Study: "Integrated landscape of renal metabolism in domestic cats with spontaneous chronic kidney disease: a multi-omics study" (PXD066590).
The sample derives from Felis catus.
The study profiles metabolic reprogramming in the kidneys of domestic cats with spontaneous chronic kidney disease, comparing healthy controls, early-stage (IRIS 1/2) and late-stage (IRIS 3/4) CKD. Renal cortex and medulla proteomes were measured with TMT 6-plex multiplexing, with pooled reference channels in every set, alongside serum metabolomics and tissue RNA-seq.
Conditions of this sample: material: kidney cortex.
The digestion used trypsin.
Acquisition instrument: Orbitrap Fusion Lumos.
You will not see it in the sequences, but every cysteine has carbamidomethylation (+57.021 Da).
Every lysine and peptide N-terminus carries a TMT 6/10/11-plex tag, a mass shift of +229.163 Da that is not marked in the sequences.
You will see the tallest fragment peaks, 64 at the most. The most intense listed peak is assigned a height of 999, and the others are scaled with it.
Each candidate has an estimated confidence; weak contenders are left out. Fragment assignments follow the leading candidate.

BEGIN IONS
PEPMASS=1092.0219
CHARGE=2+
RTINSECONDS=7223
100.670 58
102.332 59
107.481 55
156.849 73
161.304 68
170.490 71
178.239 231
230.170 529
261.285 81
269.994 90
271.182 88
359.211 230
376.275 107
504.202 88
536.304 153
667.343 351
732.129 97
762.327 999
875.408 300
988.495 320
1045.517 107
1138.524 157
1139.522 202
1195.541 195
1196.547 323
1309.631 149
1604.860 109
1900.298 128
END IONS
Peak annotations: 376.275 (y1 +K) | 536.304 (y2 +C) | 667.343 (y3 +M) | 1138.524 (y8) | 1195.541 (y9 +G) | 359.211 (b1 +E) | 762.327 (b4 +QCD) | 875.408 (b5 +L) | 988.495 (b6 +L) | 1045.517 (b7 +G) | 230.170 (intact tag) | 1139.522 (y8 13C)
Best candidate: EQCDLLGPGMADMCK (prob. 0.99)
Mods: only the fixed ones | Theoretical neutral mass: 2182.0296 Da | Precursor error: -0.2 ppm | Backbone bonds with an ion: 8 of 14 | From protein: Prosaposin (PSAP, A0ABI7YHN0) | Residues: 275-289 | Neutral mass: 2182.029 Da